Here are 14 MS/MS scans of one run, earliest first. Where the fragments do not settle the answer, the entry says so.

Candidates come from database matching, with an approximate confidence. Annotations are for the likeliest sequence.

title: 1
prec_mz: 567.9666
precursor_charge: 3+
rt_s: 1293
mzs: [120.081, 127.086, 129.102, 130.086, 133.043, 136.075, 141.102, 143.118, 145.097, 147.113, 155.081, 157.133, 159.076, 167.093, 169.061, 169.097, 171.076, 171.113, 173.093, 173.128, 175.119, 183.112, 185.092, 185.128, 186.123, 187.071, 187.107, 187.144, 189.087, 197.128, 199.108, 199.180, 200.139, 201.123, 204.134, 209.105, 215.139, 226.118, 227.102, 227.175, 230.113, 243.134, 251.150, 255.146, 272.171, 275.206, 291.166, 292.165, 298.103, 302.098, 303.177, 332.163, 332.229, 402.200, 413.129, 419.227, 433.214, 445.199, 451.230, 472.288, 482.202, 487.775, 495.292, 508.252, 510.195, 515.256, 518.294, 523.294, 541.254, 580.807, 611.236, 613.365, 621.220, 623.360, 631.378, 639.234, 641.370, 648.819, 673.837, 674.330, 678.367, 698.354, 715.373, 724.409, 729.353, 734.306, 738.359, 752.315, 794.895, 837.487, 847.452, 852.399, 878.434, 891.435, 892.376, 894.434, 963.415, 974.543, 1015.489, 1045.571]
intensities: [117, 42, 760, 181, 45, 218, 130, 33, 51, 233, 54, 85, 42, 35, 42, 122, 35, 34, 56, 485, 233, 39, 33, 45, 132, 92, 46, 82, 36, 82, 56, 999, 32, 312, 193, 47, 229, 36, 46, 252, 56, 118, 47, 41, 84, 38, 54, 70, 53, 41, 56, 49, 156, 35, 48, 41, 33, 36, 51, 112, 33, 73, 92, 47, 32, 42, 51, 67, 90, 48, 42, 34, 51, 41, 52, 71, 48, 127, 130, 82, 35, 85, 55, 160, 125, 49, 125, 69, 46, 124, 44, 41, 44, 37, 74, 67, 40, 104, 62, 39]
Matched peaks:
y1	147.11
y2	332.23
y3	495.29
y6	837.49
y7	974.54
y7^2+	487.78
y8	1045.57
y8^2+	523.29
y9^2+	580.81
y11^2+	673.84
y12^2+	738.36
y13^2+	794.90
b2	227.18
y1-H2O	129.10
y1-NH3	130.09
y12-H2O^2+	729.35
a2	199.18
int GED	302.10
imm. Y	136.08
Putative peptide: LLEGEDAHLTQYK[Carbamidomethyl]K
Conf.: likely

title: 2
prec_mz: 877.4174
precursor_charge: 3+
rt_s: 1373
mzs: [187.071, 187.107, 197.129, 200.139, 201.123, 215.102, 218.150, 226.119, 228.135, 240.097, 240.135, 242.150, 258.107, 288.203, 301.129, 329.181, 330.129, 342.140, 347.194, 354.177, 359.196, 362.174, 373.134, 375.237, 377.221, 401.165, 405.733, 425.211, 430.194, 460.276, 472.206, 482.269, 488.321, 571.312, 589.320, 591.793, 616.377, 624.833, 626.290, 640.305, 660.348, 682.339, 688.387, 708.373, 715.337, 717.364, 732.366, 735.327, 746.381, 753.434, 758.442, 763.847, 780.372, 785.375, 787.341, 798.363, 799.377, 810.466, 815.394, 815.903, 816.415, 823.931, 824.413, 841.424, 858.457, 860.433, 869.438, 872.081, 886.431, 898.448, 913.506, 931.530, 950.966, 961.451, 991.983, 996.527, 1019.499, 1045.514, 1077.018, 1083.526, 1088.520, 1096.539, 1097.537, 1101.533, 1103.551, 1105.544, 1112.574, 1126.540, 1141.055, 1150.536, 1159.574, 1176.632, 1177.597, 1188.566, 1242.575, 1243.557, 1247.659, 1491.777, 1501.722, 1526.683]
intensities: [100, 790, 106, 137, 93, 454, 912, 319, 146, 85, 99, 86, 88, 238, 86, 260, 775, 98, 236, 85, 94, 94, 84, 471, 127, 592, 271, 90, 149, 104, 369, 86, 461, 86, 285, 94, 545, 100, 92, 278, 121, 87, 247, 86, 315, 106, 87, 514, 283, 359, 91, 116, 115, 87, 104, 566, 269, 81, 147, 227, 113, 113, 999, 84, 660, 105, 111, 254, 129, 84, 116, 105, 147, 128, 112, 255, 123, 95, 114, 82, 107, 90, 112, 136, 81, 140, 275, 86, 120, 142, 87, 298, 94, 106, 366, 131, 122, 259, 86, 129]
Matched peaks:
y2	288.20
y3	375.24
y4	488.32
y5	616.38
y6	753.43
y6^2+	377.22
y8	996.53
y9^2+	591.79
y12	1526.68
y12^2+	763.85
y15^2+	950.97
y16^2+	1019.50
y19^3+	815.39
b2	187.07
b4	430.19
y10-H2O^2+	640.31
Putative peptide: ADKDYHFKVDNDE[Carbamidomethyl]NEHQLSLR
Conf.: toss-up
Alternative assignments: ADKDYHFKVDND[Carbamidomethyl]ENEHQLSLR (long shot); ADKDYHFKVD[Carbamidomethyl]NDENEHQLSLR (long shot)
Same sequence; the site is what is uncertain.

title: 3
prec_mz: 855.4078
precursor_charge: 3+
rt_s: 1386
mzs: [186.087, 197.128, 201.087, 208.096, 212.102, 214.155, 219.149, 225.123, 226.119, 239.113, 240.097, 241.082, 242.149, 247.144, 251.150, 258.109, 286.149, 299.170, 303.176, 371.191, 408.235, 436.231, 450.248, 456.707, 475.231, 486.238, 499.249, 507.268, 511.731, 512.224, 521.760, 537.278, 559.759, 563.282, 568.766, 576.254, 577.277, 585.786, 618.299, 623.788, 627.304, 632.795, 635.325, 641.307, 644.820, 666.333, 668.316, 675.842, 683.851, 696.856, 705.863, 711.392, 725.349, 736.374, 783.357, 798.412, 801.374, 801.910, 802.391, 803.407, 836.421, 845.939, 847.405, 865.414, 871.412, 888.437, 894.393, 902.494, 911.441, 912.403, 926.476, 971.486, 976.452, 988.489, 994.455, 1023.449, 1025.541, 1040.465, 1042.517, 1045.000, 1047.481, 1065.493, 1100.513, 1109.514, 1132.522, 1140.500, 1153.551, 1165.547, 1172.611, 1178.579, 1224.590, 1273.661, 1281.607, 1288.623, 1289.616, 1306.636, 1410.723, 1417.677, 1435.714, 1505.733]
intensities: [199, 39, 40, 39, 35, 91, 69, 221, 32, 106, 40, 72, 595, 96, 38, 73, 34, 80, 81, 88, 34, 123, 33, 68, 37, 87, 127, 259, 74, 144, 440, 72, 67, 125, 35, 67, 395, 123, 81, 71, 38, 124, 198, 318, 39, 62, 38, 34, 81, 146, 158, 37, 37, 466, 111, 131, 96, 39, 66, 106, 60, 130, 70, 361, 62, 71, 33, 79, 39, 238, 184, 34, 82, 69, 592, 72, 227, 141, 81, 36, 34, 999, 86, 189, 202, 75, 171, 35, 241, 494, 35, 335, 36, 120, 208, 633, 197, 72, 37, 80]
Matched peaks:
y2	303.18
y3	450.25
y4	507.27
y5	635.33
y6	736.37
y7	865.41
y8	994.46
y9	1065.49
y10	1178.58
y11	1306.64
y13	1505.73
y14^2+	847.41
b2	242.15
b3	371.19
b7	871.41
y2-NH3	286.15
y5-NH3	618.30
y8-H2O	976.45
y9-H2O	1047.48
y11-H2O	1288.62
y11-NH3	1289.62
y11-H2O^2+	644.82
y12-NH3	1417.68
b2-NH3	225.12
b6-H2O	725.35
a2	214.16
int QG	186.09
int AE	201.09
int QE-H2O	240.10
int QE	258.11
Putative peptide: LQEDKEQM[Carbamidomethyl]AQQLAEETQGFQR
Conf.: very likely
Calculated monoisotopic mass: 2563.1973 Da; Bonds covered: 14 of 20; Residues whose order the peaks leave open: L1-Q2, D4-Q7, A9-Q10, Q20-R21

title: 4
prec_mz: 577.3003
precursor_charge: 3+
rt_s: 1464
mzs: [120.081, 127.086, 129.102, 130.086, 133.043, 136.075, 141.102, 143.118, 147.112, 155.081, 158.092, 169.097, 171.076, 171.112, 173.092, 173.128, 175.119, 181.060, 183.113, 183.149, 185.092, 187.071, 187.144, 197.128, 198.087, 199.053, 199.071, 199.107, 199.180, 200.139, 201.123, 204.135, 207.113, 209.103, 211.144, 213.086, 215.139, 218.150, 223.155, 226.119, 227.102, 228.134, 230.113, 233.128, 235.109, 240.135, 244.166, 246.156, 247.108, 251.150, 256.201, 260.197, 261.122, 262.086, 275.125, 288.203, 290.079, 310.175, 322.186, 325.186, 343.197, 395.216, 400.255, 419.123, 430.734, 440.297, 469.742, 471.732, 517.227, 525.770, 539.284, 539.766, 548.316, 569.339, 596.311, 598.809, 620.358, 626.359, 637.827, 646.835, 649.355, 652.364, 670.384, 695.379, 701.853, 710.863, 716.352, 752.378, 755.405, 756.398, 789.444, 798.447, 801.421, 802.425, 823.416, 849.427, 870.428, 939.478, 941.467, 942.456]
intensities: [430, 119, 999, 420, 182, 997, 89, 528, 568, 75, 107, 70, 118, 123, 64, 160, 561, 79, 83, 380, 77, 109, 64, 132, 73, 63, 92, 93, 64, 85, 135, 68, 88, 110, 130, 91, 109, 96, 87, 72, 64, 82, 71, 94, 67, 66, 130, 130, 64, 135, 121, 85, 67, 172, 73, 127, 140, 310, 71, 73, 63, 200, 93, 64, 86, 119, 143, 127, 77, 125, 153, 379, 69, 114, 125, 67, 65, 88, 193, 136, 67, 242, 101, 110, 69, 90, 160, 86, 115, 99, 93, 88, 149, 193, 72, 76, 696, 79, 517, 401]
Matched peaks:
y1	147.11
y2	310.18
y4	539.28
y5	652.36
y6^2+	395.22
y7^2+	430.73
b3	440.30
b4	569.34
b5	626.36
b6	755.41
b7	870.43
b8	941.47
b9^2+	539.77
b10^2+	596.31
b11^2+	646.84
b12^2+	710.86
y1-H2O	129.10
y1-NH3	130.09
b11-H2O^2+	637.83
b12-H2O^2+	701.85
int AHL	322.19
int LTQ-H2O	325.19
int LTQ	343.20
imm. Y	136.08
Putative peptide: [Carbamidomethyl]-RLLEGEDAHLTQYK
Conf.: toss-up

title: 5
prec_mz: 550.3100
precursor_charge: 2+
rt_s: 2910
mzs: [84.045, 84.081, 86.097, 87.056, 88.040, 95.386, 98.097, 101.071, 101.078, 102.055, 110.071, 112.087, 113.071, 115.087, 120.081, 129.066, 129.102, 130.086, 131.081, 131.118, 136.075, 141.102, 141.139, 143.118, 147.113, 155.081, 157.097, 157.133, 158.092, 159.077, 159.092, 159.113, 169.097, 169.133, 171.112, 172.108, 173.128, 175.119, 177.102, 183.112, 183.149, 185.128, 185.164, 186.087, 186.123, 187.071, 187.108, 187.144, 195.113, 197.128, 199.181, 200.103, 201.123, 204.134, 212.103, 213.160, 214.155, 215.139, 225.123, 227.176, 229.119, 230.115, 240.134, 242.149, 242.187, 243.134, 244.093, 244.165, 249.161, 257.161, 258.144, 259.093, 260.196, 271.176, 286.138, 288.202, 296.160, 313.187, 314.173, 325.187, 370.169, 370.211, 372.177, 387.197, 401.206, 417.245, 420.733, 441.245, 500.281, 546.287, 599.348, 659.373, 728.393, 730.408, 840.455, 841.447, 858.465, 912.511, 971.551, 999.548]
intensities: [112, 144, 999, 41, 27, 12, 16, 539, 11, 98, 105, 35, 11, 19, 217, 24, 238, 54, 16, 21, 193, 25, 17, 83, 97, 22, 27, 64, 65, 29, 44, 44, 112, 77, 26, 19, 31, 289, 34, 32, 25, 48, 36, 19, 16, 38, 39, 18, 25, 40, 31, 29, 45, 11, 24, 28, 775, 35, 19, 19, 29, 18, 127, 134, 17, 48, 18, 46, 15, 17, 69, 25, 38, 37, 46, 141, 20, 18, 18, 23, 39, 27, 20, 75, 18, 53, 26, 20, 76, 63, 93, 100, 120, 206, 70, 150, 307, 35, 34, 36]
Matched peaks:
y1	175.12
y2	288.20
y3	417.25
y4	546.29
y5	659.37
y6	730.41
y7	858.47
y8	971.55
b1	129.07
b2	242.15
b3	370.21
b4	441.25
y1-NH3	158.09
y2-NH3	271.18
y7-H2O	840.46
y7-NH3	841.45
y7-H2O^2+	420.73
a1	101.07
a2	214.16
int AL-CO	157.13
int QA-CO	172.11
int AL	185.13
int QA	200.10
int LE-CO	215.14
int LE-H2O	225.12
int LE	243.13
int EE	259.09
int ALE-H2O	296.16
int LQA	313.19
int ALE	314.17
int LEE	372.18
imm. E-H2O	84.05
imm. L/I	86.10
imm. E	102.06
imm. R-NH3	112.09
Putative peptide: [Carbamidomethyl]-ALQALEELR
Conf.: very likely
Calculated monoisotopic mass: 1098.6033 Da; Bonds covered: 8 of 8; Residues whose order the peaks leave open: none

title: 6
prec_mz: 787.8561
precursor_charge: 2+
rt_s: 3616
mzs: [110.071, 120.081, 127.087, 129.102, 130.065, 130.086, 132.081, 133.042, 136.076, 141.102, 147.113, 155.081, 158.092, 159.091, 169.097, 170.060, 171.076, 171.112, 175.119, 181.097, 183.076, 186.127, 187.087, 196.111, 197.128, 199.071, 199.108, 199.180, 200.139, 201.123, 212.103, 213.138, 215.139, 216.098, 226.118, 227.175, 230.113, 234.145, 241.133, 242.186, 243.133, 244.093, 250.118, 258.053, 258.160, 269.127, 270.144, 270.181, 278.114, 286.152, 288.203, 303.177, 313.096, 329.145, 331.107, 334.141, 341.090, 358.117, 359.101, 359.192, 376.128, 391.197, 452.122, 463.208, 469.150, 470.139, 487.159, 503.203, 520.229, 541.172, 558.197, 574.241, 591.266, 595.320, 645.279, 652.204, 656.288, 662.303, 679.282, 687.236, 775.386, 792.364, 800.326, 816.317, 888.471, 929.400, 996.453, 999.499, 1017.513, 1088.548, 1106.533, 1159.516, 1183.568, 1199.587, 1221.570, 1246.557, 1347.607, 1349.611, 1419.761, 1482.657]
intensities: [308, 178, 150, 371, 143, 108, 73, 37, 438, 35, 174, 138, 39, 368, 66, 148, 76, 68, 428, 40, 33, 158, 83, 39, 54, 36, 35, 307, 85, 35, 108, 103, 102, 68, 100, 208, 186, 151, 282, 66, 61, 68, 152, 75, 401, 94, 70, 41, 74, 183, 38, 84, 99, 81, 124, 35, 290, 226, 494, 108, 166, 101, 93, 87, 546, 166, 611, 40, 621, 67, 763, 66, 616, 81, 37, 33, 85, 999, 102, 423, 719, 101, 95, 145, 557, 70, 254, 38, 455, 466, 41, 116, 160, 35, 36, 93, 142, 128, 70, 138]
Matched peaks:
y1	175.12
y2	303.18
y3	463.21
y4	520.23
y5	591.27
y6	662.30
y7	775.39
y8	888.47
y9	1017.51
y10	1088.55
y11	1199.59
b3	376.13
b4	487.16
b5	558.20
b6	687.24
b7	800.33
y1-NH3	158.09
y2-NH3	286.15
y4-NH3	503.20
y5-NH3	574.24
y6-NH3	645.28
y9-H2O	999.50
b2-NH3	258.05
b3-H2O	358.12
b3-NH3	359.10
b4-H2O	469.15
b5-NH3	541.17
a1	133.04
int Q[Ammonia-loss]A-CO	155.08
int Q[Ammonia-loss]A	183.08
int LL-CO	199.18
int EL-CO	215.14
int NT	216.10
int LL	227.18
int EL	243.13
Putative peptide: C[Carbamidomethyl]NTQ[Ammonia-loss]AELLAAGC[Carbamidomethyl]QR
Conf.: likely
Alternative assignments: C[Carbamidomethyl]N[Ammonia-loss]TQAELLAAGC[Carbamidomethyl]QR (long shot)
Same sequence; the site is what is uncertain.

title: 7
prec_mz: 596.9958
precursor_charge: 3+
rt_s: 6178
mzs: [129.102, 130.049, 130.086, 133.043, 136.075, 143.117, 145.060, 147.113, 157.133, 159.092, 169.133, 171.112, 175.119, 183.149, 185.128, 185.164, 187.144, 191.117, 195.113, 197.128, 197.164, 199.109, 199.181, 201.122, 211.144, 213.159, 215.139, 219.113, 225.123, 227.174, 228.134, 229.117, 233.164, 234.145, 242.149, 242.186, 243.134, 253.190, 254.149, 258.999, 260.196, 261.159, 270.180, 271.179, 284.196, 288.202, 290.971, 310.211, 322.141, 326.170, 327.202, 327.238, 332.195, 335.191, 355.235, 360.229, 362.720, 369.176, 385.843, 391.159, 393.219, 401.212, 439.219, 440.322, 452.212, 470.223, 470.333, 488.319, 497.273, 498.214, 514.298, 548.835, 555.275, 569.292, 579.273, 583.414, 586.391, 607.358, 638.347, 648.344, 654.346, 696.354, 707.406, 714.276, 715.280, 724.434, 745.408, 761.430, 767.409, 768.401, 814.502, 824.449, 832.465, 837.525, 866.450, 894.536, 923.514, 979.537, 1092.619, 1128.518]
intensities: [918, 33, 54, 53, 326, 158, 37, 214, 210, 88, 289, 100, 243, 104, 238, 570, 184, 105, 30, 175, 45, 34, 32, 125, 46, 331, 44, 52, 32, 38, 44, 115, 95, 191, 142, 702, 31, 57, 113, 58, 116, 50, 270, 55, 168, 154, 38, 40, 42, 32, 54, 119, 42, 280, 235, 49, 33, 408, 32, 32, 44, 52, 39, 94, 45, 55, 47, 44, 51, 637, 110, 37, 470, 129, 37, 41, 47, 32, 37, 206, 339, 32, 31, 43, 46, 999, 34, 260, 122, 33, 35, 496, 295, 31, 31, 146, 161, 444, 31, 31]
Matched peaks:
y1	147.11
y2	234.15
y3	335.19
y5	555.28
y6	654.35
y8	824.45
y9	923.51
b2	270.18
b6	638.35
b8	866.45
y1-NH3	130.09
y3-H2O^2+	159.09
a1	129.10
a2	242.19
int PVG	254.15
int LPV	310.21
int GYT	322.14
int GIVG	327.20
int PVGD	369.18
int PVGDE	498.21
imm. Y	136.08
Putative peptide: [Carbamidomethyl]-VLPVGDEVVGIVGYTSK
Conf.: toss-up

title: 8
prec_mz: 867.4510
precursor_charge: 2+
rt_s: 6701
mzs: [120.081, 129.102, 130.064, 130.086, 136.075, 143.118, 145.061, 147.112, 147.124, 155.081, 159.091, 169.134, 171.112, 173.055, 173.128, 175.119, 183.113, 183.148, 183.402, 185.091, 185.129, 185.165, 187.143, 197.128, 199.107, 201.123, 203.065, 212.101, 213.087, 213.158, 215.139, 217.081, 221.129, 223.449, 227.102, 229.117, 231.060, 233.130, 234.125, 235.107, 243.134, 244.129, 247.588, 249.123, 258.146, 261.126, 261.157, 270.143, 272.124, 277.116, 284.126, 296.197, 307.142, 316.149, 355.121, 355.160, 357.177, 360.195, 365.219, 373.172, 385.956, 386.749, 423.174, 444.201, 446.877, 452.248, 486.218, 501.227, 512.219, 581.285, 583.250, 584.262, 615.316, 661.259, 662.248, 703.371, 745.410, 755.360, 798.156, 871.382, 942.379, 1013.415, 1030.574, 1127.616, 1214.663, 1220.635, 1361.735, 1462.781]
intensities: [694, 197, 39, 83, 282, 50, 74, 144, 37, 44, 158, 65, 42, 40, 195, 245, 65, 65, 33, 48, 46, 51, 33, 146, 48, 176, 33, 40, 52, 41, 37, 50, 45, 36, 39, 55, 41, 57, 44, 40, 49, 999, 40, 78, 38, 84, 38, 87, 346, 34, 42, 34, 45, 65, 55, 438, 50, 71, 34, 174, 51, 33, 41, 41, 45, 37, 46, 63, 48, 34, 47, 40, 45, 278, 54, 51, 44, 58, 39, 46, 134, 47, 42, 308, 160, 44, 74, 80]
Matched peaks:
y1	147.11
y6	745.41
y9	1030.57
y10	1127.62
y11	1214.66
y12	1361.74
y13	1462.78
b1	173.06
b2	272.12
b3	373.17
y1-H2O	129.10
y1-NH3	130.09
b3-H2O	355.16
a1	145.06
a2	244.13
int VT-CO	173.13
int VT-H2O	183.11
int SP	185.09
int TI-CO	187.14
int TI-H2O	197.13
int VT	201.12
int TI	215.14
int TF-CO	221.13
int FS	235.11
int IE	243.13
int TF	249.12
int PAT	270.14
int IEN	357.18
int IENE	486.22
imm. F	120.08
Putative peptide: [Carbamidomethyl]-DVTFSPATIENELIK
Conf.: very likely
Calculated monoisotopic mass: 1732.8883 Da; Bonds covered: 8 of 14; Residues whose order the peaks leave open: A7-I9, E10-I14

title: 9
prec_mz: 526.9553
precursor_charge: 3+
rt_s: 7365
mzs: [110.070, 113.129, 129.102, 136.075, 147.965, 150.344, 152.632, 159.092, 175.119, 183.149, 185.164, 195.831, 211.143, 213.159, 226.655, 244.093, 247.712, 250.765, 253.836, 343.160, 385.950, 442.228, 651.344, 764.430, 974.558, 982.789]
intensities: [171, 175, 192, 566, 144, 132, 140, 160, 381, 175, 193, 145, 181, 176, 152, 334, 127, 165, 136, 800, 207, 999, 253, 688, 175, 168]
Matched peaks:
y1	175.12
y5	651.34
y6	764.43
y8	974.56
b2	244.09
b3	343.16
b4	442.23
int PI-CO	183.15
int LV-CO	185.16
int PI	211.14
int LV	213.16
imm. Y	136.08
Putative peptide: [Carbamidomethyl]-DAVVYPILVEFTR
Conf.: likely

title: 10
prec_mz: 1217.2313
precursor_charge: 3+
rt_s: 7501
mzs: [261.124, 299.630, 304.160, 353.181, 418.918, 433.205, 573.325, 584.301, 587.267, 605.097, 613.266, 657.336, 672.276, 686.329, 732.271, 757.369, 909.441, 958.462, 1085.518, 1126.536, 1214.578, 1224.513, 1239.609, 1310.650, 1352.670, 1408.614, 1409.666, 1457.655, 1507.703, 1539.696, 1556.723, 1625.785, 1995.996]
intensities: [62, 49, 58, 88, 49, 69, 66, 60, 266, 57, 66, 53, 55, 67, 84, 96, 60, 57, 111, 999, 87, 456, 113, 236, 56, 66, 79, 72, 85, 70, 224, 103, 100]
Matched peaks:
y2	304.16
y3	433.21
y10	1224.51
y12	1408.61
y13	1507.70
b6	672.28
b9	1085.52
b10	1214.58
b12	1457.66
b13	1556.72
y6-H3PO4	732.27
y8-H3PO4	958.46
y10-H3PO4	1126.54
y11-H3PO4	1239.61
y12-H3PO4	1310.65
y15-H3PO4	1625.79
y19-H3PO4	1996.00
b13-NH3	1539.70
int PSSVTD	587.27
Putative peptide: AQEDDLKWVEENVPSSVTDVALPALLDS[Phospho]DEER
Conf.: very likely
Calculated monoisotopic mass: 3648.6720 Da; Bonds covered: 10 of 31; Residues whose order the peaks leave open: A1-L6, K7-V9, E11-N12, P14-D19, A21-L22, P23-D29, E31-R32

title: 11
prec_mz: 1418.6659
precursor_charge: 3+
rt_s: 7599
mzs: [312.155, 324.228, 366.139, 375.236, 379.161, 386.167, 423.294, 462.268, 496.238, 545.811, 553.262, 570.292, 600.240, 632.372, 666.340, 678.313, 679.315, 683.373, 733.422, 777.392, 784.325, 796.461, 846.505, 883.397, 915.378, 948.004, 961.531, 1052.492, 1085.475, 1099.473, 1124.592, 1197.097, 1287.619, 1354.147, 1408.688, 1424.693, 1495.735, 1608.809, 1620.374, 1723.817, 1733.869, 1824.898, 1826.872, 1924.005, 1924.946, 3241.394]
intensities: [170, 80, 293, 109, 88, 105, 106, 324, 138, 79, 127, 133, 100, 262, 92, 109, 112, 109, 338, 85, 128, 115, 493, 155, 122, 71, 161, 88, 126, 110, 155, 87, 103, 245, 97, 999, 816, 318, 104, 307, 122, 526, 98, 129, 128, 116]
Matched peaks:
y3	375.24
y4	462.27
y6	632.37
y7	733.42
y8	846.51
y9	961.53
y10	1124.59
y13	1424.69
y14	1495.74
y15	1608.81
y17	1824.90
y25^2+	1354.15
b3	379.16
b6-H2O	784.33
int PVD	312.16
int PSPVD	496.24
Putative peptide: NTYFEFETALAC[Carbamidomethyl]VPSPVDC[Carbamidomethyl]QVTDLAGNEYDLTGLSTVR picked at isotope +1
Conf.: very likely
Calculated monoisotopic mass: 4251.9617 Da; Bonds covered: 13 of 37; Residues whose order the peaks leave open: N1-Y3, F4-V13, P14-V21, T22-D23, G26-E28, G33-L34, T36-R38

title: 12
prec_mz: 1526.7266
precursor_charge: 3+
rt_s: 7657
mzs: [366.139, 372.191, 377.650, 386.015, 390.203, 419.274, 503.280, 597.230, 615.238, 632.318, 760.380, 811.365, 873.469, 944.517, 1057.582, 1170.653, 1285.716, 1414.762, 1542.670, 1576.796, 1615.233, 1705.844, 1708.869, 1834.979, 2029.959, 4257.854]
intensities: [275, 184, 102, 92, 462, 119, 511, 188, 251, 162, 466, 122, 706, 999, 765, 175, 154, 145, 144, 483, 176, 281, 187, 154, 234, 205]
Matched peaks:
y4	503.28
y5	632.32
y6	760.38
y7	873.47
y8	944.52
y9	1057.58
y10	1170.65
y13	1576.80
y14	1705.84
b3	390.20
b3-H2O	372.19
int PDSWE	615.24
Putative peptide: EFLEPDSWETLDQQQFFTEEELKEYENIIALQENELK picked at isotope +3
Conf.: likely

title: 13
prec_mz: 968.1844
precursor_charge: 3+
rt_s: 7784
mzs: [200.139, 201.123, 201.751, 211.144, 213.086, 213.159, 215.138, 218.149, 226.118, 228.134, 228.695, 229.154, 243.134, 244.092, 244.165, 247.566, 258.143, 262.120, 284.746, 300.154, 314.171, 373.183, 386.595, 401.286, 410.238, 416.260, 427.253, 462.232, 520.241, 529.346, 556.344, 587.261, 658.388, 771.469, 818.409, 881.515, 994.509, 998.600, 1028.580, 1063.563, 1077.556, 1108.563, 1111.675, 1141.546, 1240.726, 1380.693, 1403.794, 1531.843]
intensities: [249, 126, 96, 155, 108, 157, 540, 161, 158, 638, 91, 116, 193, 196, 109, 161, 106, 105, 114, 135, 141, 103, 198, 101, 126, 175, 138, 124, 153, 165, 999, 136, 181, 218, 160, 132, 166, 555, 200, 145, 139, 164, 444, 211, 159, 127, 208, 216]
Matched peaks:
y3	416.26
y4	529.35
y5	658.39
y6	771.47
y8	998.60
y9	1111.68
y9^2+	556.34
y10	1240.73
y11	1403.79
y12	1531.84
b2	215.14
b8	994.51
b9	1108.56
int IN-CO	200.14
int IN	228.13
int EI	243.13
int KE	258.14
int FKED	520.24
Putative peptide: TLFKEDFINYVQYEINLLELIQR picked at isotope +1
Conf.: near certain
Calculated monoisotopic mass: 2900.5324 Da; Bonds covered: 12 of 22; Residues whose order the peaks leave open: T1-L2, F3-I8, Y10-V11, N16-L17, I21-R23

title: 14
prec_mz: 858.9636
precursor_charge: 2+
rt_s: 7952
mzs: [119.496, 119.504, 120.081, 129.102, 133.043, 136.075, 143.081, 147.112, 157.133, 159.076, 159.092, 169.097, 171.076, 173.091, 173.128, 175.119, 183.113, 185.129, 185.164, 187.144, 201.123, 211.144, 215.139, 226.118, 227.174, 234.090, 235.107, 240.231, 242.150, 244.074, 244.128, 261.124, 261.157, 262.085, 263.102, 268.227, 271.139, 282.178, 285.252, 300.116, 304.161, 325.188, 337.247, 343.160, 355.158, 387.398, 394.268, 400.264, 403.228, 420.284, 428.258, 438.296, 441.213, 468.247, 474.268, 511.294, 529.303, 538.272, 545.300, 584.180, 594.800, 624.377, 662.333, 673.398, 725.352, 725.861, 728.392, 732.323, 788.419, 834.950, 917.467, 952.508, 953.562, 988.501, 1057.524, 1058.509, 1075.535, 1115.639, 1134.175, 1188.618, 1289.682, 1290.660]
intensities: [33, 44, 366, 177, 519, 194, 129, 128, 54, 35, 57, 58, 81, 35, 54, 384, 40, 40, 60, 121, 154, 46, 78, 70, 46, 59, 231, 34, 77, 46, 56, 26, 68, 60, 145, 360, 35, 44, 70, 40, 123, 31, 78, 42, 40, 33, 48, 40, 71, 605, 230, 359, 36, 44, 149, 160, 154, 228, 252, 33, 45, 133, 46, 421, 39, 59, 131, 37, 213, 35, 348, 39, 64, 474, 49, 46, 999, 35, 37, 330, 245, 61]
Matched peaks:
y1	175.12
y2	304.16
y3	403.23
y4	474.27
y5	545.30
y6	673.40
y7	788.42
y8	917.47
y9	988.50
y10	1075.54
y10^2+	538.27
y11	1188.62
y13^2+	725.35
b1	268.23
b2	428.26
b3	529.30
y10-H2O	1057.52
y10-NH3	1058.51
b3-H2O	511.29
b4-H2O	624.38
a1	240.23
a2	400.26
int AA	143.08
int SA	159.08
int LS-CO	173.13
int LS-H2O	183.11
int TL-CO	187.14
int LS	201.12
int TL	215.14
int C[Carbamidomethyl]T-CO	234.09
int AAV	242.15
int C[Carbamidomethyl]T-H2O	244.07
int DK	244.13
int C[Carbamidomethyl]T	262.09
imm. C(cam)	133.04
Putative peptide: [Myristoyl]-GC[Carbamidomethyl]TLSAEDKAAVER
Conf.: very likely
Calculated monoisotopic mass: 1715.9128 Da; Bonds covered: 13 of 13; Residues whose order the peaks leave open: none

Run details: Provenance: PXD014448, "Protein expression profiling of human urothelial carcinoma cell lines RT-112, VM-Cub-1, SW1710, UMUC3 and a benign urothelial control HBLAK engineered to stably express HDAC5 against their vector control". The origin of the sample is Homo sapiens. Sample details: strain: HBLAK; material: cultured cells; genotype: empty vector control; health: benign urothelial; medium: CnT-Prime epithelial culture medium. The protein sample was treated with trypsin for digestion. Instrument and fragmentation method: Q Exactive, HCD.